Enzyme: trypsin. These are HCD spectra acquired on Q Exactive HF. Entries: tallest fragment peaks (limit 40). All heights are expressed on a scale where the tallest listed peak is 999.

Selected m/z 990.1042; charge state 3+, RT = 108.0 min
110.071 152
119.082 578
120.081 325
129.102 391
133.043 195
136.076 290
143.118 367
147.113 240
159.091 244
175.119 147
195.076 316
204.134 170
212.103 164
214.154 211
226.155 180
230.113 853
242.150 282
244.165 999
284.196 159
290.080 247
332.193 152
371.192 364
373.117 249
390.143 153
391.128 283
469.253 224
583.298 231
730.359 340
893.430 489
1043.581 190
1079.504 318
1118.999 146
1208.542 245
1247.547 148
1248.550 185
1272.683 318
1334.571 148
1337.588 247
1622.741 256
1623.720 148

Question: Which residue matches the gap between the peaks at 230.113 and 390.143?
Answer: It works out to 160.030, which fits cysteine (C) with carbamidomethylation (residue mass 160.031).

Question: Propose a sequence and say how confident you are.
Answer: TQC[+57.0215]ETLLEQNEGDIEEWYFNHQGK
How sure: confident, 99%

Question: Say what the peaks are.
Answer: [(110.071, "imm(H)"), (120.081, "imm(F)"), (129.102, "y1-H2O"), (133.043, "imm(C(cam))"), (136.076, "imm(Y)"), (147.113, "y1"), (159.091, "imm(W)"), (204.134, "y2"), (212.103, "b2-H2O"), (230.113, "b2"), (290.080, "int. C[+57.0215]E"), (332.193, "y3"), (371.192, "int. LEQ"), (373.117, "b3-NH3"), (390.143, "b3"), (391.128, "int. C[+57.0215]ET"), (469.253, "y4"), (583.298, "y5"), (730.359, "y6"), (893.430, "y7"), (1079.504, "y8"), (1208.542, "y9"), (1337.588, "y10"), (1622.741, "y13")]

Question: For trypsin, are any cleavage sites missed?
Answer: Zero missed sites.

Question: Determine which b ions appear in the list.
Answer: b2 and b3.

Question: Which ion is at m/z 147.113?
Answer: The ion at m/z 147.113 is y1, corresponding to the last residue (K), charge 1+.